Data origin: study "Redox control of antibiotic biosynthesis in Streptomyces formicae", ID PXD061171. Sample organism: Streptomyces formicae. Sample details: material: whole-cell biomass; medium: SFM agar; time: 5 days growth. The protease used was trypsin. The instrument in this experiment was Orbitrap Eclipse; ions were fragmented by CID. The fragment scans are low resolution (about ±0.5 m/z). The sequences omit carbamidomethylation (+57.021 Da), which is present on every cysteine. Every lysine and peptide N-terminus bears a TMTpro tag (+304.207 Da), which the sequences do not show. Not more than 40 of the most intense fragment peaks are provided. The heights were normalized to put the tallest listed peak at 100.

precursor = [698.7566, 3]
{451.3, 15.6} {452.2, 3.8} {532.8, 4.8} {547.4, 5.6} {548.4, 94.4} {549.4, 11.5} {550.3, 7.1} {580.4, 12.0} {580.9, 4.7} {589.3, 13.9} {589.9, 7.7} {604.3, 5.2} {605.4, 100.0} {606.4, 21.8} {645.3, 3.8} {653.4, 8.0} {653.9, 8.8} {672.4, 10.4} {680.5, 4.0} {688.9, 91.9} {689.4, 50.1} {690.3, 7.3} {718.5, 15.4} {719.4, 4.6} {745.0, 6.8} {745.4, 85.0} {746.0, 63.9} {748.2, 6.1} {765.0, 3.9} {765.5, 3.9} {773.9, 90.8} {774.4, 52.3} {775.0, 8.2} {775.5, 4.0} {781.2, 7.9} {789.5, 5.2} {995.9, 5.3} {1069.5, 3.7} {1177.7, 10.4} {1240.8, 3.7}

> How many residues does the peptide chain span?
A total of 14 residues.

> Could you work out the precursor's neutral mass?
2093.248 Da; that is (m/z − 1.00728) times 3.

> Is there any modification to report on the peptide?
Negative.

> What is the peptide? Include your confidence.
1. NIIGFNTLQAIGPK 99%

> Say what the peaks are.
451.3,y1
452.2,y1 13C
532.8,b7^2+
548.4,y2
549.4,y2 13C
580.4,b8-H2O^2+
589.3,b8^2+
605.4,y3
606.4,y3 13C
645.3,b3
653.9,b9^2+
688.9,b10^2+
718.5,y4
719.4,y4 13C
745.4,b11^2+
765.0,b12-H2O^2+
773.9,b12^2+
789.5,y5
1177.7,b8

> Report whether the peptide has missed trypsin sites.
None present.

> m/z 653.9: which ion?
m/z 653.9 is due to b9^2+, that is, the first 9 residues (NIIGFNTLQ), charge 2+.

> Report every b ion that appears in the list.
b3, b7, b8, b9, b10, b11 and b12.